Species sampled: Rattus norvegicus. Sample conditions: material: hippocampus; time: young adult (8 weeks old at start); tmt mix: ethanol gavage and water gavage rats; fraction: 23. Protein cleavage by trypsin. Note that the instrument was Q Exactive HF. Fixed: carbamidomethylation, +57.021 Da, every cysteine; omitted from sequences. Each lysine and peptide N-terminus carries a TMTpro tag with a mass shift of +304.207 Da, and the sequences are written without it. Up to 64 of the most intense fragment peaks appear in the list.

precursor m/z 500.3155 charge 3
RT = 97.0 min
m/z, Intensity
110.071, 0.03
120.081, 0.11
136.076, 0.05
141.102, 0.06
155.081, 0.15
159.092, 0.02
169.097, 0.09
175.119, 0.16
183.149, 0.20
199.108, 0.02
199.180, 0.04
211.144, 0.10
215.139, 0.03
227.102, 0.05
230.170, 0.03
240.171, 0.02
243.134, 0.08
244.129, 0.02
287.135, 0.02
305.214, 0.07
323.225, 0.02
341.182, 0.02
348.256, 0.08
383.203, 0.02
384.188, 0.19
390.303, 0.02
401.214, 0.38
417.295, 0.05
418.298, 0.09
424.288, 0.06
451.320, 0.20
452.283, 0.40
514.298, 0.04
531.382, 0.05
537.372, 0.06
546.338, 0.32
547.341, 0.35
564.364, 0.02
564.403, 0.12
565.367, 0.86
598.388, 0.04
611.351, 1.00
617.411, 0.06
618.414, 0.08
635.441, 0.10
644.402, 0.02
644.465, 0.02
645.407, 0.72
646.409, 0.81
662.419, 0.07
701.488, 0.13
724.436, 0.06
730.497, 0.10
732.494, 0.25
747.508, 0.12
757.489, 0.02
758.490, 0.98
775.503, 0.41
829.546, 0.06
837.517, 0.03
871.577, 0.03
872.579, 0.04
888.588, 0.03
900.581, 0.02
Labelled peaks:
ion	m/z
y1+ +R	175.119
y3+ +PE	401.214
y4+ +I	514.298
y5+ +P	611.351
y6+ +I	724.436
y7+ +L	837.517
b1+ +F	452.283
b2+ +I	565.367
b3+ +P	662.419
b4+ +L	775.503
b5+ +I	888.588
y2-NH3+	287.135
y3-H2O+	383.203
y3-NH3+	384.188
b4-H2O+	757.489
a1+	424.288
a2+	537.372
a4+	747.508
imm F	120.081
intact tag	305.214
Best match: FIPLIPIPER [near certain]
Monoisotopic mass: 1497.9244 Da
Residues the ladder does not order: P8-E9